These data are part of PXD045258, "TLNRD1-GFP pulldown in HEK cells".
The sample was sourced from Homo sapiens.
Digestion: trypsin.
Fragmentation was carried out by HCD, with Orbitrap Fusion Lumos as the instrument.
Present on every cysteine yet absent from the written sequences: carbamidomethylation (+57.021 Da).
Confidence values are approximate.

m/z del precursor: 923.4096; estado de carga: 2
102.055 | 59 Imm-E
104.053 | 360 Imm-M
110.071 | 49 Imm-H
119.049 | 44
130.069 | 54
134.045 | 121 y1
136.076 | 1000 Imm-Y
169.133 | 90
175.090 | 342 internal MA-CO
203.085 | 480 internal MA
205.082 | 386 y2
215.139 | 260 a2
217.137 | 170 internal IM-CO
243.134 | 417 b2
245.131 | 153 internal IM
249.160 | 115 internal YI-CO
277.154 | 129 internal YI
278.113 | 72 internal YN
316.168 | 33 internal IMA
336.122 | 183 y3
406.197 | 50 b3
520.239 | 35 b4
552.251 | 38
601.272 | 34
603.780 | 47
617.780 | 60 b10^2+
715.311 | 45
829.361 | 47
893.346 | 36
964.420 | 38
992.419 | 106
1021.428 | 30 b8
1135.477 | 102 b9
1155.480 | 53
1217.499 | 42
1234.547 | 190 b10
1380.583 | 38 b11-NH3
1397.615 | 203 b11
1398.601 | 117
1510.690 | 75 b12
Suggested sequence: LEYNYNSHNVYIMAD
Est. probability: 99%
Modified residues: none | Formula: C82H116N20O27S | Theoretical neutral mass: 1844.8039 Da | Backbone bonds with an ion: 10 of 14 | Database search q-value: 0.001 | Source protein: Green fluorescent protein (GFP, P42212) | Peptide ends: one end was not made by the enzyme